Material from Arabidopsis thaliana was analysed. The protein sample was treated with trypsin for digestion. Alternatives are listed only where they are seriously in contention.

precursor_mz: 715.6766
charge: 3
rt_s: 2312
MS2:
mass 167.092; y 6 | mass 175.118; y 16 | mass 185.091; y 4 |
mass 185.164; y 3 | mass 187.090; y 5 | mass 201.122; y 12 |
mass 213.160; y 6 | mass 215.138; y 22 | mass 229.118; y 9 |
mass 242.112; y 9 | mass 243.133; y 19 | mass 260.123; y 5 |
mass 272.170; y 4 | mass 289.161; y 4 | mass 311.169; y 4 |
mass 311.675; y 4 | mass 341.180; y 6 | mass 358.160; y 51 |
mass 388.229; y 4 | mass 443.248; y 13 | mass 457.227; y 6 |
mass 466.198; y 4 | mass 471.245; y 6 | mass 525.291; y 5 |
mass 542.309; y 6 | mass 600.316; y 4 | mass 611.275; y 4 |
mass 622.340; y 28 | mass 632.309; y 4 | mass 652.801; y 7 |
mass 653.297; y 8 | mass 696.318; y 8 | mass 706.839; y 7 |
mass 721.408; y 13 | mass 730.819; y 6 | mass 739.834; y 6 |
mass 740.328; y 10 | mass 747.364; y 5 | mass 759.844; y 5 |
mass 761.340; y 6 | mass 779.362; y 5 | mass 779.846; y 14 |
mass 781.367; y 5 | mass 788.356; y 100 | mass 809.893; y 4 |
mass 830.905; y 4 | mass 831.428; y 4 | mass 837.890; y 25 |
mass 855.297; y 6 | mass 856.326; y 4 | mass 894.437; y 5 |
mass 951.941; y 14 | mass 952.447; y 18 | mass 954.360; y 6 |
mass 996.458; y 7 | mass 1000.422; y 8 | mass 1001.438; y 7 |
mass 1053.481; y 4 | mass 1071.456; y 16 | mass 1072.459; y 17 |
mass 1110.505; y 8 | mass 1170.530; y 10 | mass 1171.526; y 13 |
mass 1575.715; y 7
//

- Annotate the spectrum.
  - y1, 175.12
- y2, 289.16
- y3, 388.23
- y4, 525.29
- y5, 622.34
- y5 2+, 311.68
- y6, 721.41
- y8, 996.46
- y9, 1110.51
- y10 2+, 652.80
- y11 2+, 696.32
- y12 2+, 739.83
- y13, 1575.72
- y13 2+, 788.36
- y14 2+, 837.89
- y15 2+, 894.44
- y16 2+, 951.94
- b2, 243.13
- b3, 358.16
- b4, 471.25
- y12-H2O 2+, 730.82
- y13-H2O 2+, 779.36
- y13-NH3 2+, 779.85
- a2, 215.14
- a4, 443.25
- PS internal, 185.09
- IV-CO internal, 185.16
- DI-CO internal, 201.12
- IV internal, 213.16
- DI internal, 229.12
- EDIV internal, 457.23
- y10 2+ iso1, 653.30
- y16 2+ iso1, 952.45

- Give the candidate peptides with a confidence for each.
  LEDIVPSSH[Carbamidomethyl]NC[Carbamidomethyl]DVPHVNR, 0.90

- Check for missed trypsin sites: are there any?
  None present.

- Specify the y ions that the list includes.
  y1, y2, y3, y4, y5, y6, y8, y9, y10, y11, y12, y13, y14, y15 and y16.